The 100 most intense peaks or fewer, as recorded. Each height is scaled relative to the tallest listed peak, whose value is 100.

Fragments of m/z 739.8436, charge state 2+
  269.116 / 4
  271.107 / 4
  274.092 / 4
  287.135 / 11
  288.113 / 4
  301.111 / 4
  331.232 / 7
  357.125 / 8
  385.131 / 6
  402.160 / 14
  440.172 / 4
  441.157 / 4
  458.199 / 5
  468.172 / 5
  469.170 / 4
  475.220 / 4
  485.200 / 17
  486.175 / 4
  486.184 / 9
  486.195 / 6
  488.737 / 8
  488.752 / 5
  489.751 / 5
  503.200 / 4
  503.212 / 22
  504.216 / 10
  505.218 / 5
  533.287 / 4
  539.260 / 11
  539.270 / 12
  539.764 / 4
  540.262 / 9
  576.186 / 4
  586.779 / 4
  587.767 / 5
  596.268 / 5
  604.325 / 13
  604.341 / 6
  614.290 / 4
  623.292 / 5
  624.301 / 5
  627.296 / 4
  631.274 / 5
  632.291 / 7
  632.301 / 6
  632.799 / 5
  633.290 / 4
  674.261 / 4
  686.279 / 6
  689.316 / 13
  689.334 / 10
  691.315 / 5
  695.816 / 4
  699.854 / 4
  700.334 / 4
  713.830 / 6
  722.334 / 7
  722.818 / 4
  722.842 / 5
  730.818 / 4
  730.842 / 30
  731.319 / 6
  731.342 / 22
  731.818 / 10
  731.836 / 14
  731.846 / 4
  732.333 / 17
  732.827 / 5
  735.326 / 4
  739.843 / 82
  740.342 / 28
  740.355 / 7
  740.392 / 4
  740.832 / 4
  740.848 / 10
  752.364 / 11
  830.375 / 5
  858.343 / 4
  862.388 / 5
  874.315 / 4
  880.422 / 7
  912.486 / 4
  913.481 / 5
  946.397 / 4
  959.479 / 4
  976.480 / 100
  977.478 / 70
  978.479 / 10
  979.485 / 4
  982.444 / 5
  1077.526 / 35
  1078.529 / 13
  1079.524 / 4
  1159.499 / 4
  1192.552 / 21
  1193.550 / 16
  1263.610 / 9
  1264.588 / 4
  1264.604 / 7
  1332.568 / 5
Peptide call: TNADTPQM[Oxidation]ASDAIK, 0.99
Elemental formula: C59H99N17O25S | Theoretical neutral mass: 1477.6719 Da | Explained intensity: 66% | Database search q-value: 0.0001 | From protein: pyruvate, phosphate dikinase (NEF87_001511, A0ABY6HRP1) | Stretches of unproven order: P6-M8, S10-D11, A12-I13
Matched peaks: y3 at 331.232; y5 at 533.287; y6 at 604.325; y9 at 976.480; y9^2 at 488.737; y10 at 1077.526; y10^2 at 539.270; y11 at 1192.552; y12 at 1263.610; y12^2 at 632.301; y13^2 at 689.316; b3 at 287.135; b4 at 402.160; b5 at 503.212; b9 at 946.397; b13 at 1332.568; y8-NH3 at 862.388; y11-H2O^2 at 587.767; y12-H2O^2 at 623.292; b4-NH3 at 385.131; b5-H2O at 485.200; b5-NH3 at 486.184; b8-NH3 at 858.343; precursor-H2O^2 at 730.842; precursor-NH3^2 at 731.319; precursor^2 at 739.843; b5 13C at 504.216; b5 13C2 at 505.218; y12^2 13C at 632.799; precursor-H2O^2 13C at 731.342; precursor-H2O^2 13C2 at 731.846; precursor^2 13C at 740.342; y9 13C at 977.478; y9 13C2 at 978.479; y9 13C3 at 979.485; y10 13C at 1078.529; y10 13C2 at 1079.524; y11 13C at 1193.550; y12 13C at 1264.604

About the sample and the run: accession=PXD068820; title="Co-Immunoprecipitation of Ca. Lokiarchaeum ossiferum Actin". The sample is from Candidatus Lokiarchaeum ossiferum. The sample: material: formaldehyde-crosslinked cell lysate; treatment: anti-Lokiactin antibody pull-down; extract: immunoprecipitation, on-bead digest. The digest was prepared with trypsin. Data acquired on timsTOF HT.